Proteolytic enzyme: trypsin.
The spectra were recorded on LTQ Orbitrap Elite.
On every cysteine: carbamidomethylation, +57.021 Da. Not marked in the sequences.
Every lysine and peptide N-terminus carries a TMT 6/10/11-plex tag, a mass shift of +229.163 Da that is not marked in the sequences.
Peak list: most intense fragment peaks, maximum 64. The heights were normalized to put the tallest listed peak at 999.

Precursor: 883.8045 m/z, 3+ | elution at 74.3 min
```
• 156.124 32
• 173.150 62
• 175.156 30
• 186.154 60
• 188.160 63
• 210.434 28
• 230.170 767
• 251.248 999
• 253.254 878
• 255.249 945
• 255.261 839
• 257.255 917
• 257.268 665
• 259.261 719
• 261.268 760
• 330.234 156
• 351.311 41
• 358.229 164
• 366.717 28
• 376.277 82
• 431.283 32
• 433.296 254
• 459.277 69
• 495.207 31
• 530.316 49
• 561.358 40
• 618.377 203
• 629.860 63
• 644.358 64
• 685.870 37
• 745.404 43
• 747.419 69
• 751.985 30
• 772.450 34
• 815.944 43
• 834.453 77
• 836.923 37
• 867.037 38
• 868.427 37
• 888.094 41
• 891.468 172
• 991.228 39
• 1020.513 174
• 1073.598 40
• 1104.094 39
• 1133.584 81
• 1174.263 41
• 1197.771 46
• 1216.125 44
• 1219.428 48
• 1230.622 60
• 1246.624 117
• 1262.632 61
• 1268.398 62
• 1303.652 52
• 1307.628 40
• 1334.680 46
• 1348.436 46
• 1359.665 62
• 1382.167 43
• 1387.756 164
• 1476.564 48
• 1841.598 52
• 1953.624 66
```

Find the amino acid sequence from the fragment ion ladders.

The precursor is at m/z 883.8045, its charge is 3+, and its neutral mass is 2648.392 Da.

The y ladder begins at 19.018 (water plus a proton) and is read from the C-terminus:
y1 376.277: +357.259 = K(+229.16)
y2 433.296: +57.019 = G
y3 561.358: +128.062 = Q
y4 618.377: +57.019 = G
y5 747.419: +129.042 = E
y6 834.453: +87.034 = S
y7 891.468: +57.015 = G
y8 1020.513: +129.045 = E
y10 1262.632: +242.119 = possibly E + L/I, or N + Q (order not shown)
From: last y ion; to: whole peptide (MH+); difference: 1386.77 = an unassigned stretch

Reading the b ions from the N-terminus, with a proton (1.007) as the start:
b1 358.229: +357.222 = Q with the terminal +229.16
b2 459.277: +101.048 = T
b3 530.316: +71.039 = A
b4 644.358: +114.042 = N
b? 1387.756: +743.398 = an unassigned stretch

That gives QTAN[743.398 Da][242.119 Da]EGSEGQGK; these steps do not settle the rest.

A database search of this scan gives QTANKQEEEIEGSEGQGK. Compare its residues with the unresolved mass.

- K[TMT6plex]QEE: calculated 743.402, observed 743.398
- EI: calculated 242.127, observed 242.119
Calculated mass 2648.386 Da; observed 2648.392 Da.

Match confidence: 99%
Peak annotations:
230.170  whole tag
433.296  y(2)
618.377  y(4)
1020.513  y(8)
891.468  y(7)
358.229  b(1)
1387.756  b(8)
330.234  a(1)
376.277  y(1)
834.453  y(6)
747.419  y(5)
459.277  b(2)
644.358  b(4)
629.860  b(7)^2+
1262.632  y(10)
530.316  b(3)
561.358  y(3)
685.870  b(8)-17^2+
431.283  a(2)